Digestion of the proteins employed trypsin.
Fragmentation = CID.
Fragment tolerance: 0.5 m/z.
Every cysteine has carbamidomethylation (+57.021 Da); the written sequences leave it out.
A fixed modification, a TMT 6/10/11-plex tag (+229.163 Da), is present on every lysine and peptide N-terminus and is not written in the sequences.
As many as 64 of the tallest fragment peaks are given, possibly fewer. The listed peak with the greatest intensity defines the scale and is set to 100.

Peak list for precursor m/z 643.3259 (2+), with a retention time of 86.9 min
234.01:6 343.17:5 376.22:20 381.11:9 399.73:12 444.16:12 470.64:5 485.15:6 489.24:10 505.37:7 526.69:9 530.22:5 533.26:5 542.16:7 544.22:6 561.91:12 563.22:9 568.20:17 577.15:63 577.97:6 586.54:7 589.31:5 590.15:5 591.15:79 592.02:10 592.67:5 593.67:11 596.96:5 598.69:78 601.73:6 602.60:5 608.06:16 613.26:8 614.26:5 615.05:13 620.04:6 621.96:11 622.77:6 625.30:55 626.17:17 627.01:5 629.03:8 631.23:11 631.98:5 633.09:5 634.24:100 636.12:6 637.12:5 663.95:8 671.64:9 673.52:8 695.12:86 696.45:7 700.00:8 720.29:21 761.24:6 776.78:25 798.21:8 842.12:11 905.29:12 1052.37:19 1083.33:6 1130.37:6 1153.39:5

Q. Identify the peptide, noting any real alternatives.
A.
1) ITFPGCFTN: very strong

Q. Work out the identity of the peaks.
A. {"234.01": "y2", "381.11": "y3", "695.12": "y6", "842.12": "y7", "343.17": "b1", "444.16": "b2", "591.15": "b3", "905.29": "b6", "1052.37": "b7", "1153.39": "b8", "563.22": "a3", "634.24": "parent-H2O++", "592.02": "b3 isotope"}

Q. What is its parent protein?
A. Isopentenyl-diphosphate Delta-isomerase 1 (Idi1, P58044), residues 75 to 83.

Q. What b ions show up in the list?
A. b1, b2, b3, b6, b7 and b8.

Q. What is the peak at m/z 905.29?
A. That peak, m/z 905.29, is b6: the first 6 residues (ITFPGC), charge 1+.

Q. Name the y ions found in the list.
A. y2, y3, y6 and y7.